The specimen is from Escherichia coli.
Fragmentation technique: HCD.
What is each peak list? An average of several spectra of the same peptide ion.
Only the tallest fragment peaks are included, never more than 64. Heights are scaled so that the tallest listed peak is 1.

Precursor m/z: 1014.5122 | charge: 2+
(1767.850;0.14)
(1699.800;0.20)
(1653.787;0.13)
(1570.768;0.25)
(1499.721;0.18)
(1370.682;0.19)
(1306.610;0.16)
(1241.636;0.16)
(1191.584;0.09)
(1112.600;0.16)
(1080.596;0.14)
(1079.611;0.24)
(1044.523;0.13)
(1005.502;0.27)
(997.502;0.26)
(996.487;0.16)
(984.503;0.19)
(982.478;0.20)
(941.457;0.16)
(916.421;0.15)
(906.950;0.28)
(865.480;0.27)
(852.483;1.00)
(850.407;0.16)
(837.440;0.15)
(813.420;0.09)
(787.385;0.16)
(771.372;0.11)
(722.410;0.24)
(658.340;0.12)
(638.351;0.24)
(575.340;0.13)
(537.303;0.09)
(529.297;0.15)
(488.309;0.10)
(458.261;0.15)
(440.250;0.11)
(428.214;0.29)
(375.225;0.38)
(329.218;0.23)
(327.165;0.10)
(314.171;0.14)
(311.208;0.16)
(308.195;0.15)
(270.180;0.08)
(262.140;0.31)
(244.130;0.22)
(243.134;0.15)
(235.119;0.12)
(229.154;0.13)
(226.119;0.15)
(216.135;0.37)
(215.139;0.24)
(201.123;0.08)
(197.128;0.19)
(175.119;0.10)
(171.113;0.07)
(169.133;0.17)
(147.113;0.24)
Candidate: SKIEAEEEKFDFSILDK
Conf.: secure
PTMs: none | Molecular formula: C91H142N20O32 | Calculated mass: 2027.0099 Da | Cleavages seen: 15 of 16 | Source protein: tRNA sulfurtransferase (thiI, P77718) | Location: 358-374 | Protein's organism: Escherichia coli
Ions assigned: y1 at 147.113, internal SI at 201.123, internal IE-CO at 215.139, b2 at 216.135, internal IE at 243.134, y2-H2O at 244.130, y2 at 262.140, b3-H2O at 311.208, internal IEA at 314.171, b3 at 329.218, y3 at 375.225, b4-H2O at 440.250, b4 at 458.261, y4 at 488.309, b5 at 529.297, y5 at 575.340, b6 at 658.340, y6 at 722.410, b7 at 787.385, y7 at 837.440, y14^2+ at 850.407, y15^2+ at 906.950, b8 at 916.421, b16^2+ at 941.457, y8 at 984.503, parent-H2O^2+ at 1005.502, b9 at 1044.523, y9 at 1112.600, b10 at 1191.584, y10 at 1241.636, b11 at 1306.610, y11 at 1370.682, y12 at 1499.721, y13 at 1570.768, b14 at 1653.787, y14 at 1699.800